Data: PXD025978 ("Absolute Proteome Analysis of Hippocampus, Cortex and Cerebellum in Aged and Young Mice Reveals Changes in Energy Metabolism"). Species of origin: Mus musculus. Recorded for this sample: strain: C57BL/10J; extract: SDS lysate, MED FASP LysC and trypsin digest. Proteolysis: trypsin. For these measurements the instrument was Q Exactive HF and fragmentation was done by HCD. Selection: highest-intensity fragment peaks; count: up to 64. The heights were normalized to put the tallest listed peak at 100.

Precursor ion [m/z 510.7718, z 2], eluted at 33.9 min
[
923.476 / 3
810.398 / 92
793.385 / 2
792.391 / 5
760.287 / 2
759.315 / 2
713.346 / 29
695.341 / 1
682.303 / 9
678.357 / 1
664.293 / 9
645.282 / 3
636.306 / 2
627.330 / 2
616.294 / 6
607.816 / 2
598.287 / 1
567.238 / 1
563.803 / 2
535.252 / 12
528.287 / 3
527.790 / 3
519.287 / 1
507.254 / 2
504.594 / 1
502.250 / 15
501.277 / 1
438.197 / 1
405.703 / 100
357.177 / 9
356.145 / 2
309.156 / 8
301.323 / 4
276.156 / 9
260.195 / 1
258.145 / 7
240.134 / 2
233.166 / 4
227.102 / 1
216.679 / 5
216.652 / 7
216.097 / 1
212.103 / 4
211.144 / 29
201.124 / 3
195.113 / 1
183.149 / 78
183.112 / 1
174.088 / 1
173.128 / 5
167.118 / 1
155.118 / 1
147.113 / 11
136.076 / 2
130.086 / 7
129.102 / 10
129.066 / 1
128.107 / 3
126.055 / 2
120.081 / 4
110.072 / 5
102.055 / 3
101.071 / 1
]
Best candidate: PLPPNPEEK
Posterior probability: 99%
Modifications: none | Formula: C46H73N11O15 | Theoretical neutral mass: 1019.5288 Da | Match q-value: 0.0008 | Residues the ladder does not order: P6-E7
What each peak is:
immonium E	102.06
y1-H2O	129.10
y1-NH3	130.09
y1	147.11
int PP-CO	167.12
a2	183.15
int PP	195.11
b2	211.14
int PN	212.10
int PE	227.10
y2-H2O	258.15
y2	276.16
int PPN	309.16
int PEE	356.15
y6++	357.18
y7++	405.70
int PNPE	438.20
b5-H2O	501.28
y4	502.25
b5	519.29
int PPNPE	535.25
int PNPEE	567.24
y5-H2O	598.29
y5	616.29
int PPNPEE	664.29
y6-H2O	695.34
y6	713.35
y7-H2O	792.39
y7	810.40
y8	923.48